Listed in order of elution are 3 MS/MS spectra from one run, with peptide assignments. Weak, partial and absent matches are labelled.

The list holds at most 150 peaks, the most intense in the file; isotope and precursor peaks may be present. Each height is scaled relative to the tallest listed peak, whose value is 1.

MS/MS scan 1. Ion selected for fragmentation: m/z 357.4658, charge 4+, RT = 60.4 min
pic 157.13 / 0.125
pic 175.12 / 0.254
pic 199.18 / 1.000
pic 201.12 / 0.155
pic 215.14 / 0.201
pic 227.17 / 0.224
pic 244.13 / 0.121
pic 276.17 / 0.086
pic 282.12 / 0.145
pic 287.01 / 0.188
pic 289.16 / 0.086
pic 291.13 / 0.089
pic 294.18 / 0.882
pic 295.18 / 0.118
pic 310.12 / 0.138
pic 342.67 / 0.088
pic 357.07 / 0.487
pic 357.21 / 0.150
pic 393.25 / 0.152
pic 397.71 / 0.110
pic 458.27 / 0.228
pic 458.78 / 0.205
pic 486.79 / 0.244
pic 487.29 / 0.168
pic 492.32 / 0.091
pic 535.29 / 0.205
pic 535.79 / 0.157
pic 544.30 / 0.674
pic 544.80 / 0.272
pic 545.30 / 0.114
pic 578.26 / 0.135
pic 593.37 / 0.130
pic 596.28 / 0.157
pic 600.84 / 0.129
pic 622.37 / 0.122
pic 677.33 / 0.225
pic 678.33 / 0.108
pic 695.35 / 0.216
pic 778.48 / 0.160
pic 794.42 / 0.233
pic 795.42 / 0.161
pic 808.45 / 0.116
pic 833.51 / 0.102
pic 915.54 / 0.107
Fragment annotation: nothing assigned
Hits: no reliable match

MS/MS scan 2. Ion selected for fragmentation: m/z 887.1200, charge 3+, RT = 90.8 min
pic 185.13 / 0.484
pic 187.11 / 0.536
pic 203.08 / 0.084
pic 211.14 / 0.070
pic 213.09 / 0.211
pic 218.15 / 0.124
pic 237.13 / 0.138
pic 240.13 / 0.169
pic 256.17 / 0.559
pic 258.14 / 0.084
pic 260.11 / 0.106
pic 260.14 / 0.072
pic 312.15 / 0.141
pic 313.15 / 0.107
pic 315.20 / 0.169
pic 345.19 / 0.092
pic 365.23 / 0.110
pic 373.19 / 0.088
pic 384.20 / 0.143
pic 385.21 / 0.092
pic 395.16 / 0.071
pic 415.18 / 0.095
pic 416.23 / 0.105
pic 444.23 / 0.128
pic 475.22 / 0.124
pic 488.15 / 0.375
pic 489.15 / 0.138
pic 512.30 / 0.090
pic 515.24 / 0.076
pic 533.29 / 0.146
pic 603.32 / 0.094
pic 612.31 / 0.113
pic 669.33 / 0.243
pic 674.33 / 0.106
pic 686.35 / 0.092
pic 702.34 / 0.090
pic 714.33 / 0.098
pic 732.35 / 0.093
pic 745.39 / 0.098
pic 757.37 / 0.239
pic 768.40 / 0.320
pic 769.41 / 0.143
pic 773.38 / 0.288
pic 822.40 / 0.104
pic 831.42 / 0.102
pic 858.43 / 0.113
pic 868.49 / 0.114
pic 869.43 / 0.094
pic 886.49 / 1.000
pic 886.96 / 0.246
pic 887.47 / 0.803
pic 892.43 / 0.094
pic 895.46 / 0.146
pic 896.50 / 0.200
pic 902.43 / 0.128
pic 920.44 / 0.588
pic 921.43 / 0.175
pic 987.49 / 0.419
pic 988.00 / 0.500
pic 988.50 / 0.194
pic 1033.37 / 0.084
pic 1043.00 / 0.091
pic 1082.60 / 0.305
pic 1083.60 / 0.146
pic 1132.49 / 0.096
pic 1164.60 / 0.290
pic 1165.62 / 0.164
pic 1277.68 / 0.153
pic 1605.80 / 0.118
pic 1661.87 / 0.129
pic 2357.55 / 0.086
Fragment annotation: y2 = 218.15; y5 = 533.29; y10 = 1164.60; y11 = 1277.68; y15 = 1661.87; y15++ = 831.42; y17++ = 895.46; y19++ = 987.49; b2 = 185.13; b3 = 256.17; b5 = 444.23; b7 = 686.35; y5-H2O++ = 258.14; y13-H2O++ = 745.39; y16-NH3++ = 858.43; y20-H2O++ = 1043.00; a5 = 416.23; int(AMG) = 260.11; int(PSGA) = 313.15; int(AMGI) = 373.19
Hits:
1. LAAMGIEPSGAGPTELGNFQK(cam)SEVAK - 0.35
2. another sequence or form - 0.65

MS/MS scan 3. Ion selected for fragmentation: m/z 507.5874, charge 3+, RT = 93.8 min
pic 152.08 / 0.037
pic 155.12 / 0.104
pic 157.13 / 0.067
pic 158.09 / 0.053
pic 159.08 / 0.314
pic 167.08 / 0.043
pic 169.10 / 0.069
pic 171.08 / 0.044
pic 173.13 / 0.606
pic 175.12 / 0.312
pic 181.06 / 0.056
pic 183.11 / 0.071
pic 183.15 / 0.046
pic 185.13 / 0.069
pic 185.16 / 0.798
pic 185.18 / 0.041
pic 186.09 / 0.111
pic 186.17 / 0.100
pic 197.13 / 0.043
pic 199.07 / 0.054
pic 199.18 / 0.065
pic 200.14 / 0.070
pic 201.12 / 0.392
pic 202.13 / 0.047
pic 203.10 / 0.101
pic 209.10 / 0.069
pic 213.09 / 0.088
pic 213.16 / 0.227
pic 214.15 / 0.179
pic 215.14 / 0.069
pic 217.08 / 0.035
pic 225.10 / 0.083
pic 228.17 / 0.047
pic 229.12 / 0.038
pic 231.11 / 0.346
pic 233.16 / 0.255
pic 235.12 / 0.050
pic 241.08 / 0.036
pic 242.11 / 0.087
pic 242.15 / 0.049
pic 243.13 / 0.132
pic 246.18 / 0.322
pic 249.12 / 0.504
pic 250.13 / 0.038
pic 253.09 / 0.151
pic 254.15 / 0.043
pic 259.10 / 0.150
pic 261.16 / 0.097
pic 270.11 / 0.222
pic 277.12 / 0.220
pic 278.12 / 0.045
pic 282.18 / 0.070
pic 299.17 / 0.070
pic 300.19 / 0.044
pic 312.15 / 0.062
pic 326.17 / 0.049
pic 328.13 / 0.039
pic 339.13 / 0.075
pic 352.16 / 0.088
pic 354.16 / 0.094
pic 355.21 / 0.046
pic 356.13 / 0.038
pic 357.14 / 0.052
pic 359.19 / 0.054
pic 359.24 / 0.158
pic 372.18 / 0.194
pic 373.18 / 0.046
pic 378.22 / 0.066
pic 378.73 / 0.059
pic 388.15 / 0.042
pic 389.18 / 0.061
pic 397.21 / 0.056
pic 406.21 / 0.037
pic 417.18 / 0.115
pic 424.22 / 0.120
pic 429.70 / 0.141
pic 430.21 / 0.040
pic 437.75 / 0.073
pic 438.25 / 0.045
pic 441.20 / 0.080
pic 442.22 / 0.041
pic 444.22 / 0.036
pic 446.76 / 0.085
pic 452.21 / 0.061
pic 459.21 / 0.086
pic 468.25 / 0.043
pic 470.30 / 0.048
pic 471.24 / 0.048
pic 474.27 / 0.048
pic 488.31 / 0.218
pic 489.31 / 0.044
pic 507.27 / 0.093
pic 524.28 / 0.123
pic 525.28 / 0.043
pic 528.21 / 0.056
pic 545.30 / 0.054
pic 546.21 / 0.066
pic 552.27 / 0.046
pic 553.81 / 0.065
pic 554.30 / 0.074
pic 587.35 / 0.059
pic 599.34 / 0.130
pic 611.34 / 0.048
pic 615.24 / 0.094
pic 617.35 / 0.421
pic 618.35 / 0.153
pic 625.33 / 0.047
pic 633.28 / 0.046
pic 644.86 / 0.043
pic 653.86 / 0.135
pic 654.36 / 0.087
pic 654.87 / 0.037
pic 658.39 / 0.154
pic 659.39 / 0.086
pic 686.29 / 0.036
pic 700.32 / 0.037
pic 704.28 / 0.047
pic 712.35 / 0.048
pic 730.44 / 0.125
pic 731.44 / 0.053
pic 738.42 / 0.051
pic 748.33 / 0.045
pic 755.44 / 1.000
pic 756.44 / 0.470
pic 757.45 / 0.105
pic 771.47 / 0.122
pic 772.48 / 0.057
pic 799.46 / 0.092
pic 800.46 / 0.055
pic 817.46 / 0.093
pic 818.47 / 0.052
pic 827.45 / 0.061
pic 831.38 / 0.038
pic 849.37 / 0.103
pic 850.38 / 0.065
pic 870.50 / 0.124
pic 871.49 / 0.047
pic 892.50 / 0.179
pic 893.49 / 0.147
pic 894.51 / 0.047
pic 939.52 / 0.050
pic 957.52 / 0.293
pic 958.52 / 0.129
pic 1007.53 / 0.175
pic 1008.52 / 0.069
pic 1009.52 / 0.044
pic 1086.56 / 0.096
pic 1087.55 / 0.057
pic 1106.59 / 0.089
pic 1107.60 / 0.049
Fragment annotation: y2 = 246.18; y4 = 488.31; y5 = 617.35; y6 = 730.44; y7 = 817.46; y9 = 957.52; y10 = 1086.56; b2 = 159.08; b7 = 704.28; y2-H2O = 228.17; y4-H2O = 470.30; y5-H2O = 599.34; y7-H2O = 799.46; y8-H2O = 870.50; y9-H2O = 939.52; b3-H2O = 270.11; b4-H2O = 417.18; b5-H2O = 546.21; b6-H2O = 615.24; int(LEE-H2O) = 354.16; int(ES(-h2o)AS) = 357.14; int(LEE) = 372.18; int(SLEE) = 459.21; int(LEE) iso1 = 373.18; y4 iso1 = 489.31; y5 iso1 = 618.35; y6 iso1 = 731.44; y7-H2O iso1 = 800.46; y7 iso1 = 818.47; y9 iso1 = 958.52
Hits:
1. GTEFES(-h2o)ASLEEIVK - 0.30
2. GTE(-h2o)FESASLEEIVK - 0.20
3. GTEFE(-h2o)SASLEEIVK - 0.20
4. GT(-h2o)EFESASLEEIVK - 0.15
5. another sequence or form - 0.15
Too few site-determining ions to place the modification firmly.

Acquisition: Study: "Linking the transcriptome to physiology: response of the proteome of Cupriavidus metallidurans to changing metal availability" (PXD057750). The sample under study is from Cupriavidus metallidurans CH34. Conditions of this sample: medium: Tris-buffered mineral salt medium with sodium gluconate. Proteolysis: trypsin. Instrument: Orbitrap Exploris 480, HCD.